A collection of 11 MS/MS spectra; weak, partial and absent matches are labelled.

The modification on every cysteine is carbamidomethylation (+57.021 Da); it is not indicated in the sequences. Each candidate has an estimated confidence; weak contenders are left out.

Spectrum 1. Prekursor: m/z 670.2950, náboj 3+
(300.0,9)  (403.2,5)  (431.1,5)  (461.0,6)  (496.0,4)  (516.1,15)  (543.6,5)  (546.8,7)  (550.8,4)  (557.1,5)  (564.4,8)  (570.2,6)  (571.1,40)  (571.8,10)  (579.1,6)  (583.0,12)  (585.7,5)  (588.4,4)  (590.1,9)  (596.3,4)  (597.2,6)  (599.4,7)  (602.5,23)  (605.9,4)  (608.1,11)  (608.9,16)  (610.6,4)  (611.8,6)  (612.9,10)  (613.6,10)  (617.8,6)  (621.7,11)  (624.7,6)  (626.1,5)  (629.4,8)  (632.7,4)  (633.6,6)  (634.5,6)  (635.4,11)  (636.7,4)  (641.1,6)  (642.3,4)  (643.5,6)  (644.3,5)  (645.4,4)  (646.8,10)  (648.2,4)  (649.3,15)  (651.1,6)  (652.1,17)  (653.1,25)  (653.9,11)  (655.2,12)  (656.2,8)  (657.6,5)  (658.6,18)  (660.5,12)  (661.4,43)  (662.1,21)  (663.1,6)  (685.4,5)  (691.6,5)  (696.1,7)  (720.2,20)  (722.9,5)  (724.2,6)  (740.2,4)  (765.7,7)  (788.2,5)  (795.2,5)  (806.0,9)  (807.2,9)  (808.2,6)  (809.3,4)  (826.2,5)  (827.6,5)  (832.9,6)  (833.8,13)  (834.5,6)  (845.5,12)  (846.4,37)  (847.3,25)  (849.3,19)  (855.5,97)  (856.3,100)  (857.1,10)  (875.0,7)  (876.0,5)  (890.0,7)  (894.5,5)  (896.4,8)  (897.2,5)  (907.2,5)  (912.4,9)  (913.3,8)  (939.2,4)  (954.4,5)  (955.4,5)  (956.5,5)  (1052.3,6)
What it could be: not identified
Neutral mass: 2007.863 Da

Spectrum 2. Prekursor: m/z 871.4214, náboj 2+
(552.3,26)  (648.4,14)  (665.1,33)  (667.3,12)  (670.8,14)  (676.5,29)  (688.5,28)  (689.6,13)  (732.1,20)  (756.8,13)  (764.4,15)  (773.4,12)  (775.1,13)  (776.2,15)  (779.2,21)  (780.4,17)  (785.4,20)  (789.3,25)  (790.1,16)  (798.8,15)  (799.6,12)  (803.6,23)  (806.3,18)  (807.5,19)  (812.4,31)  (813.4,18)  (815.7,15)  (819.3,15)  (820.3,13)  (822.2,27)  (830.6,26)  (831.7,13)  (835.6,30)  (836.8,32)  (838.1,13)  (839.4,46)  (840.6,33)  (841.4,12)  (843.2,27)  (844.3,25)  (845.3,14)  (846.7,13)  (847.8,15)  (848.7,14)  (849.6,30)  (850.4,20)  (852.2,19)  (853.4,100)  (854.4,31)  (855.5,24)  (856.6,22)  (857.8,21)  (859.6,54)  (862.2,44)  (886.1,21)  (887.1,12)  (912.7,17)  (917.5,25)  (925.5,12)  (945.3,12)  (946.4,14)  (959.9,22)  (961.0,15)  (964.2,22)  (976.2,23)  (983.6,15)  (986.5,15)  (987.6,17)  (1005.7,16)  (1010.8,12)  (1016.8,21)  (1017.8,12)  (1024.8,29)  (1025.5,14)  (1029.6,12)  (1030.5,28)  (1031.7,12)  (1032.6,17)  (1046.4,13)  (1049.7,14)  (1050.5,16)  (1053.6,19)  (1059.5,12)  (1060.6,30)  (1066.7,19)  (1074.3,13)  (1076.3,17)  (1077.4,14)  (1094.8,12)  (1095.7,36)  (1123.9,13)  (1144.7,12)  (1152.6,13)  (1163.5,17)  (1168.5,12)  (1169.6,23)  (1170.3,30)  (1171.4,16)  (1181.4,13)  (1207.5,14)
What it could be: unassigned
Neutral mass: 1740.828 Da

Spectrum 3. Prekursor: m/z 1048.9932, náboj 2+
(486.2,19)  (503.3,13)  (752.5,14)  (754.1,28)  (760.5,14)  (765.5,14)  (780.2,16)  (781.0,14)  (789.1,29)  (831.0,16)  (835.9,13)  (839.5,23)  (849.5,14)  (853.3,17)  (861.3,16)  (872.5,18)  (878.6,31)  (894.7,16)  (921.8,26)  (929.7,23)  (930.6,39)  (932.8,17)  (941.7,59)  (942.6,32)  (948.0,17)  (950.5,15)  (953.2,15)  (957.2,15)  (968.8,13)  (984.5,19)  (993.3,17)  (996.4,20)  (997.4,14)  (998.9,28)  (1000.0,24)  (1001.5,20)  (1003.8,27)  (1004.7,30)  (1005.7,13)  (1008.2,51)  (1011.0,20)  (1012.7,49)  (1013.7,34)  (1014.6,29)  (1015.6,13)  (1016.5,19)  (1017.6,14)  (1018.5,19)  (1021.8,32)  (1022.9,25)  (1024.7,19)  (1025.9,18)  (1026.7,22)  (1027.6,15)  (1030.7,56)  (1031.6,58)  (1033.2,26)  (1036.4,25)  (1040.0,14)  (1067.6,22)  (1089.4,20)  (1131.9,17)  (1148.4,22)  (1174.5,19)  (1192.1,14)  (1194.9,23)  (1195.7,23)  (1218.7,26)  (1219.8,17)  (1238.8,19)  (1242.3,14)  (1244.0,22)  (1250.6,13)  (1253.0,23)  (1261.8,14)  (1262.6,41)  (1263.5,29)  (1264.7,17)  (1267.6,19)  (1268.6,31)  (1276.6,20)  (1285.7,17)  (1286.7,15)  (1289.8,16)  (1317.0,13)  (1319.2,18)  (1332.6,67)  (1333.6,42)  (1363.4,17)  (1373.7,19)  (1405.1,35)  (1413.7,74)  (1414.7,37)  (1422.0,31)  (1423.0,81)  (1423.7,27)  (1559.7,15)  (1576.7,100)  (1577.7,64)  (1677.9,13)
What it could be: no confident match
Neutral mass: 2095.972 Da

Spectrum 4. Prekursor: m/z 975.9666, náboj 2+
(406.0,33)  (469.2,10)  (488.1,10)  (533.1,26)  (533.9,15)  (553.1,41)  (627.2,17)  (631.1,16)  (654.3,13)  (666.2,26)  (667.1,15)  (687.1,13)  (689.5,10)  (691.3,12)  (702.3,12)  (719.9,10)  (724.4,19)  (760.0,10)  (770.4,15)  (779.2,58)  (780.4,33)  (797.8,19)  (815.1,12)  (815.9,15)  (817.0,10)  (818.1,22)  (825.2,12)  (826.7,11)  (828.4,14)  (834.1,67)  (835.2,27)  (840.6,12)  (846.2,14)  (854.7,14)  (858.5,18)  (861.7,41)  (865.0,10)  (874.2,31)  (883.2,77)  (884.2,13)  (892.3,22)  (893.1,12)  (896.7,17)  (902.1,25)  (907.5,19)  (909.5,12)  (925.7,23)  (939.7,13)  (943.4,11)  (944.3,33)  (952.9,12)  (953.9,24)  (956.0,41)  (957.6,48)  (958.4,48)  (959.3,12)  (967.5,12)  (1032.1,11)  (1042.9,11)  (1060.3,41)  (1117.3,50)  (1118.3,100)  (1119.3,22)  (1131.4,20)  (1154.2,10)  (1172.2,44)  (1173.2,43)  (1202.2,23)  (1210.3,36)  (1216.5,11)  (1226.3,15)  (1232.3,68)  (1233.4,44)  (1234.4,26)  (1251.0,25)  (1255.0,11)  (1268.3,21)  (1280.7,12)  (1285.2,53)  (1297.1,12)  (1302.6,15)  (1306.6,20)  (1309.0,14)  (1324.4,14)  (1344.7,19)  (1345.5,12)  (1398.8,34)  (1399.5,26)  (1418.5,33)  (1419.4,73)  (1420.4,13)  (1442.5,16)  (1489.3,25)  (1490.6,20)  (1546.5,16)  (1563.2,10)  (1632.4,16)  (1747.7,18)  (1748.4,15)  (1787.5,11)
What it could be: no confident match
Neutral mass: 1949.919 Da

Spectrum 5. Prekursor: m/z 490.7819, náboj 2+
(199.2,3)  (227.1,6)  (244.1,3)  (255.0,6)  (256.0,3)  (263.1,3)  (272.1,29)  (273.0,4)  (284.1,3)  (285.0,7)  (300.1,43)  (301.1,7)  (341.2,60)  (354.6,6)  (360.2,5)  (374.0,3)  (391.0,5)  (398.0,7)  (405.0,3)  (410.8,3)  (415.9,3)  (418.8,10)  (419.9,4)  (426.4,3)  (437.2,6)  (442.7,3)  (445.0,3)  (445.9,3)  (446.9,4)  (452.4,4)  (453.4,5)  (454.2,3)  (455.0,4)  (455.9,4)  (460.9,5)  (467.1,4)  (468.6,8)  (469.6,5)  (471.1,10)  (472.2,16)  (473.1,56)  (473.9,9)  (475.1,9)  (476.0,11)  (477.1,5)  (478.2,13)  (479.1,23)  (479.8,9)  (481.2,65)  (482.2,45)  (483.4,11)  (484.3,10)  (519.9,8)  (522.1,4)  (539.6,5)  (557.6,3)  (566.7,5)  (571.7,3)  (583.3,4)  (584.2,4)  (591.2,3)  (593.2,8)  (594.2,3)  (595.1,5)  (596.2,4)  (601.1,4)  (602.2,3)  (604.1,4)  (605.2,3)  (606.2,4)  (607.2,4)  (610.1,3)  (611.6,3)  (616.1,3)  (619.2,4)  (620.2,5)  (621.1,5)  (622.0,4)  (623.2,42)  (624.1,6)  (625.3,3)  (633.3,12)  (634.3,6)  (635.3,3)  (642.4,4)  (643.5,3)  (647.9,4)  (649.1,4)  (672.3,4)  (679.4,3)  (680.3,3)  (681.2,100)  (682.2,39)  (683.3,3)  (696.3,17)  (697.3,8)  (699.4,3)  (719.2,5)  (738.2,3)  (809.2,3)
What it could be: unassigned
Neutral mass: 979.549 Da

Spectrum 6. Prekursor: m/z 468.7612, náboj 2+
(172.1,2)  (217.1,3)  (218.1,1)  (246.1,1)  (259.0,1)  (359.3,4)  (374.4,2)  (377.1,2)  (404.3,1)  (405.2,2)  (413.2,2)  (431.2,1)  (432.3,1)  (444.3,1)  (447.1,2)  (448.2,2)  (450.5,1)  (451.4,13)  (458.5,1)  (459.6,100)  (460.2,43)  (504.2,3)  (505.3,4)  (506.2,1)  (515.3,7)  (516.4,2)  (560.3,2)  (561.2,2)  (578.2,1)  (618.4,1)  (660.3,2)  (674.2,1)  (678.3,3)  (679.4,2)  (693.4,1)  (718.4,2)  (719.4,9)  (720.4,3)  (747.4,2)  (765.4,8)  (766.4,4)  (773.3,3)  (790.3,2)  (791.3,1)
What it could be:
- GNSYGVLVK - 0.95
Mods: none
Error: +0.2 ppm
Share of listed intensity explained: 54%
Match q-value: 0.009
Protein match: Uncharacterized protein (KP509_26G010800, A0A8T2RKP7)
Protein's organism: Ceratopteris richardii
Neutral mass: 935.508 Da
Fragment matches: 359.3 -> y3; 374.4 -> y7-H2O++; 459.6 -> p-H2O++; 515.3 -> y5; 516.4 -> y5 iso1; 561.2 -> b6-NH3; 660.3 -> y6-H2O; 678.3 -> y6; 679.4 -> y6 iso1; 765.4 -> y7; 766.4 -> y7 iso1; 773.3 -> b8-NH3

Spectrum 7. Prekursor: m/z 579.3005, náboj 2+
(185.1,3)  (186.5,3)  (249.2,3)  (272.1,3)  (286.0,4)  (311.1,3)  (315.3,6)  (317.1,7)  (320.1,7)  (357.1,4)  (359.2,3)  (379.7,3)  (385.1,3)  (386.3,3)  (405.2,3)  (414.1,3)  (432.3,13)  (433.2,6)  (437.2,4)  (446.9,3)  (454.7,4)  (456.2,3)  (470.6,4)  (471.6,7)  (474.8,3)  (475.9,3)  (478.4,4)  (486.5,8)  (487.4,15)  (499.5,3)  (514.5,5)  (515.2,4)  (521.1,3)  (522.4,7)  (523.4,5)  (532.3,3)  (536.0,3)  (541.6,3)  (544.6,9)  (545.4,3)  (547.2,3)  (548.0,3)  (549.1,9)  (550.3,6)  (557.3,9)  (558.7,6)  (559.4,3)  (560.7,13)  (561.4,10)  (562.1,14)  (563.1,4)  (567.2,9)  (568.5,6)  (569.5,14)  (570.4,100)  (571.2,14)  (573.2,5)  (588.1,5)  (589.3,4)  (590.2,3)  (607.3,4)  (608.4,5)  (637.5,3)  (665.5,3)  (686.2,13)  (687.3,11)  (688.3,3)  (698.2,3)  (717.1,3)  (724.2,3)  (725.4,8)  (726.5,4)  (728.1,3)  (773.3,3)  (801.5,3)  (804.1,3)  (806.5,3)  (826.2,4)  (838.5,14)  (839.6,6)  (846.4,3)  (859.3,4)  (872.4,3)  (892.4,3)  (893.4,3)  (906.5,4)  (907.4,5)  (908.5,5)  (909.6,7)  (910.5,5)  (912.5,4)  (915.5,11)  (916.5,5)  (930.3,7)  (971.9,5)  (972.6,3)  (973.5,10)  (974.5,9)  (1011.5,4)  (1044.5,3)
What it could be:
- IATWENGAPAK - 0.90
Mods: none
Error: -1.1 ppm
Share of listed intensity explained: 27%
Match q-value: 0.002
Neutral mass: 1156.586 Da
Fragment matches: 185.1 -> b2; 315.3 -> y3; 386.3 -> y4; 487.4 -> y9++; 557.3 -> y6; 570.4 -> p-H2O++; 686.2 -> y7; 872.4 -> y8; 973.5 -> y9; 1011.5 -> b10; 1044.5 -> y10

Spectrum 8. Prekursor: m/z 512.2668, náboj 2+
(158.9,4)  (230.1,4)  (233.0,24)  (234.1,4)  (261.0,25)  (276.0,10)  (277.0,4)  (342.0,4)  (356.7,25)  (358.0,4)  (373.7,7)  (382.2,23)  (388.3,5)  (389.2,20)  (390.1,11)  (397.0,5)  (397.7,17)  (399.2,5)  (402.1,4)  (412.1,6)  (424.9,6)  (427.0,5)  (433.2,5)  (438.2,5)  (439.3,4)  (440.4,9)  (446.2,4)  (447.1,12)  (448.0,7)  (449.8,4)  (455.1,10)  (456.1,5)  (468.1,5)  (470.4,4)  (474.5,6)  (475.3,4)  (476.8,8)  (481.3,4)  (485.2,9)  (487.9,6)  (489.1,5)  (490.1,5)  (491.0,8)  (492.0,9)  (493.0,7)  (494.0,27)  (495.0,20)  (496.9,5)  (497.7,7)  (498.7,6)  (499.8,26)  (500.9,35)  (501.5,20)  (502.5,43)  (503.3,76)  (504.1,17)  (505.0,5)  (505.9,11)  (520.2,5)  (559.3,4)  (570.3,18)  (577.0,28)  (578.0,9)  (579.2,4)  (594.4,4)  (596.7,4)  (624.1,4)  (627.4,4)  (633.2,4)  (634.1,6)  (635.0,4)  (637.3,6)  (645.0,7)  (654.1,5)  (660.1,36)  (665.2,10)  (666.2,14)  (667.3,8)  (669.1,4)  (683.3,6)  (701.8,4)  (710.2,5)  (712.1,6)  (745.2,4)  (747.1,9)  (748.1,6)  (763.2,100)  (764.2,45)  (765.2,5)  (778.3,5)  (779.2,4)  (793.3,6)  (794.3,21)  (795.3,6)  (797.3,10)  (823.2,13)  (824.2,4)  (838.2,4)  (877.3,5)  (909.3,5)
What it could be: no peptide assigned
Neutral mass: 1022.519 Da

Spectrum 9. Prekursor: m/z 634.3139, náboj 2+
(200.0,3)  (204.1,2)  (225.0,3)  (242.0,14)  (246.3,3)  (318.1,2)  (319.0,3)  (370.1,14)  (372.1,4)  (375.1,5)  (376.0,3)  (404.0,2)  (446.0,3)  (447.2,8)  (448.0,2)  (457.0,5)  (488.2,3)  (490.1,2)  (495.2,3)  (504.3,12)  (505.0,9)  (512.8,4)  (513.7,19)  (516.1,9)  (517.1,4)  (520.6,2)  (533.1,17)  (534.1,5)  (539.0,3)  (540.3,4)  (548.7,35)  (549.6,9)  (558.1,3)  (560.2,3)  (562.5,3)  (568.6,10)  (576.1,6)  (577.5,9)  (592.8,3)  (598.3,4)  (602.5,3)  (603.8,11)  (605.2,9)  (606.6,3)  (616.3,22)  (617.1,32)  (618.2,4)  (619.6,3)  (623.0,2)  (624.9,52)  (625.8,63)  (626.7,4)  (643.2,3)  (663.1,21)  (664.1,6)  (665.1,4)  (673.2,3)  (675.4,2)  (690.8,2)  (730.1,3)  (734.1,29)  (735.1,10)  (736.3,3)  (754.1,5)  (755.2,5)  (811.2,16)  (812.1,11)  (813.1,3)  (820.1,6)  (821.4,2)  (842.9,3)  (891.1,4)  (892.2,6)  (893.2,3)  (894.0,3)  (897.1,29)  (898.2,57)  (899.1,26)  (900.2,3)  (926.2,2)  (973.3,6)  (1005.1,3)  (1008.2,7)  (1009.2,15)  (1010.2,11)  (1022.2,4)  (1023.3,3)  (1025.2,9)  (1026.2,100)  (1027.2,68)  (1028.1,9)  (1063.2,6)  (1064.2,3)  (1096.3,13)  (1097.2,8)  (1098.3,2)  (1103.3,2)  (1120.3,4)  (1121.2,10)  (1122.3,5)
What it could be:
- LQQSGESYEVK - 0.98
Mods: none
Error: +3.2 ppm
Share of listed intensity explained: 40%
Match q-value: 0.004
Protein match: S1 motif domain-containing protein (KP509_11G080900, A0A8T2TT73)
Protein's organism: Ceratopteris richardii
Neutral mass: 1266.613 Da
Fragment matches: 225.0 -> b2-NH3; 242.0 -> b2; 370.1 -> b3; 375.1 -> y3; 457.0 -> b4; 513.7 -> y9++; 577.5 -> y10++; 643.2 -> b6; 730.1 -> b7; 754.1 -> y6; 811.2 -> y7; 898.2 -> y8; 899.1 -> y8 iso1; 1005.1 -> b9-NH3; 1008.2 -> y9-H2O; 1009.2 -> y9-NH3; 1010.2 -> y9-NH3 iso1; 1022.2 -> b9; 1026.2 -> y9; 1027.2 -> y9 iso1; 1103.3 -> b10-H2O; 1121.2 -> b10; 1122.3 -> b10 iso1

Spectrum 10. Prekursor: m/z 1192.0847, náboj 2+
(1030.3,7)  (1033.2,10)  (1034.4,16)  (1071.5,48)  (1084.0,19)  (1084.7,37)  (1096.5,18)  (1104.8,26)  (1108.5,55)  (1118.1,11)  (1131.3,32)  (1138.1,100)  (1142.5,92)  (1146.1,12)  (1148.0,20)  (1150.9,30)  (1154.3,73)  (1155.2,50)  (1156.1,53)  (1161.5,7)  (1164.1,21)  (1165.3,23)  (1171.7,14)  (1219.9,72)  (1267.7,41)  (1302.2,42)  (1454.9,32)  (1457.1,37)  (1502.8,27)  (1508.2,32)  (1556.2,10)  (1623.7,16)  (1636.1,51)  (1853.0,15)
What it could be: not identified
Neutral mass: 2382.155 Da

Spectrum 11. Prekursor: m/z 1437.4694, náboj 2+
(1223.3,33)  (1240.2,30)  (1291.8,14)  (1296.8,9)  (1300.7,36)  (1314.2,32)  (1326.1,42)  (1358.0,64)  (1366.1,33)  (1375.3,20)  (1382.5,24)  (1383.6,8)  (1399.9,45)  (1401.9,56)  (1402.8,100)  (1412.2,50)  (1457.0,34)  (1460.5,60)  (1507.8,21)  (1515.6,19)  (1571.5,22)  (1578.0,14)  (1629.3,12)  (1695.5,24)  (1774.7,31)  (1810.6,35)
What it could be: no reliable match
Neutral mass: 2872.924 Da

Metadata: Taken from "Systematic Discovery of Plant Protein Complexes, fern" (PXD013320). Sample source (organism): Ceratopteris richardii. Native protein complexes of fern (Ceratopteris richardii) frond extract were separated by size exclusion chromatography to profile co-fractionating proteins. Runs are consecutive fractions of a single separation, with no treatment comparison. Proteolysis: trypsin. Spectra from Orbitrap Fusion. The fragment scans are low resolution (about ±0.5 m/z).